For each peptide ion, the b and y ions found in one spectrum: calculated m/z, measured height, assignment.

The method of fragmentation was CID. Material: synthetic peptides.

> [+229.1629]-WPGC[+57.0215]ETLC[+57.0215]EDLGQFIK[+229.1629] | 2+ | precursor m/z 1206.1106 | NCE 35
376.276	220	y1
416.250	400	b1
489.360	130	y2
570.324	40	b3
636.428	250	y3
730.354	50	b4
764.487	70	y4
821.508	380	y5
859.397	140	b5
934.592	999	y6
960.445	130	b6
998.490	639	y15 2+
1049.619	270	y7
1073.529	210	b7
1178.662	160	y8
1233.559	70	b8
1338.693	340	y9
1362.602	150	b9
1451.777	150	y10
1477.629	679	b10
1552.824	190	y11
1590.713	110	b11
1647.734	50	b12
1681.867	50	y12
1775.793	110	b13
1841.897	30	y13
1898.919	40	y14
1922.861	80	b14
1995.972	709	y15

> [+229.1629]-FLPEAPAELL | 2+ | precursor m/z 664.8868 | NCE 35
245.186	68	y2
490.323	227	b2
613.356	136	y6
716.418	159	b4
787.455	999	b5
839.451	182	y8
955.545	68	b7
1084.588	431	b8

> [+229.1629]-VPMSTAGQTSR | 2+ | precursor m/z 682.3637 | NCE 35
329.239	300	b1
518.248	10	y10 2+
548.279	10	y5
557.332	20	b3
619.316	20	y6
644.364	20	b4
720.363	20	y7
745.412	20	b5
807.396	40	y8
816.449	20	b6
873.470	10	b7
938.436	20	y9
1001.529	30	b8
1035.489	999	y10
1102.576	10	b9
1189.608	30	b10

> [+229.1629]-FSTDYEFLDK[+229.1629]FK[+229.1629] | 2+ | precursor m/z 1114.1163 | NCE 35
376.276	60	y1
377.239	50	b1
464.271	30	b2
523.344	60	y2
565.318	30	b3
628.394	20	y6 2+
680.345	500	b4
774.447	340	y8 2+
831.961	20	y9 2+
843.409	70	b5
852.948	60	b10 2+
880.602	999	y3
882.485	20	y10 2+
926.001	130	y11 2+
972.451	210	b6
995.629	140	y4
1119.520	70	b7
1232.604	100	b8
1255.781	170	y6
1347.631	829	b9
1384.824	70	y7
1547.887	500	y8
1662.914	60	y9
1704.889	60	b10
1763.962	30	y10
1850.994	70	y11
1851.957	130	b11

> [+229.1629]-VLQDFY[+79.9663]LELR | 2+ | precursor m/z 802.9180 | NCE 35
288.203	260	y2
329.239	310	b1
387.183	10	y5 2+
417.246	40	y3
442.323	280	b2
530.330	50	y4
570.381	230	b3
638.802	50	y9 2+
685.408	999	b4
773.359	140	y5
832.477	190	b5
920.428	909	y6
1035.455	290	y7
1075.506	190	b6
1163.513	40	y8
1188.590	130	b7
1276.597	430	y9
1317.633	509	b8
1430.717	180	b9

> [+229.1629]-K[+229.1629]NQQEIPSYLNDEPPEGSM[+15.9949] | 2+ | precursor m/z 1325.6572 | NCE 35
536.202	40	y5
587.428	30	b1
633.255	440	y6
701.471	20	b2
762.297	30	y7
773.935	20	b9 2+
829.530	40	b3
830.477	20	b10 2+
887.499	20	b11 2+
945.012	260	b12 2+
957.588	70	b4
991.367	20	y9
1009.533	110	b13 2+
1058.060	90	b14 2+
1086.631	420	b5
1104.451	20	y10
1106.586	10	b15 2+
1171.107	70	b16 2+
1199.715	999	b6
1243.134	30	b18 2+
1267.515	10	y11
1296.768	10	b7
1383.800	60	b8
1451.599	230	y13
1546.863	100	b9
1564.684	20	y14
1659.947	140	b10
1773.990	60	b11
1889.017	270	b12

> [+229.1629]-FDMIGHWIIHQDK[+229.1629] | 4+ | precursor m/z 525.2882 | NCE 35
246.155	20	y2 2+
310.184	80	y3 2+
376.276	440	y1
377.239	90	b1
378.714	300	y4 2+
435.256	100	y5 2+
435.914	460	y8 3+
454.921	240	y9 3+
465.739	270	b6 2+
491.303	629	y2
492.266	689	b2
493.930	280	b10 3+
536.617	370	b11 3+
558.779	440	b7 2+
574.959	290	b12 3+
584.837	999	y7 2+
615.321	579	b8 2+
619.361	370	y3
623.306	410	b3
653.367	200	y8 2+
671.863	579	b9 2+
681.878	549	y9 2+
736.390	190	b4
738.420	70	y10 2+
740.392	480	b10 2+
756.420	110	y4
793.412	440	b5
861.935	10	b12 2+
869.504	40	y5
930.471	60	b6
982.588	20	y6
1229.634	20	b8
1342.718	30	b9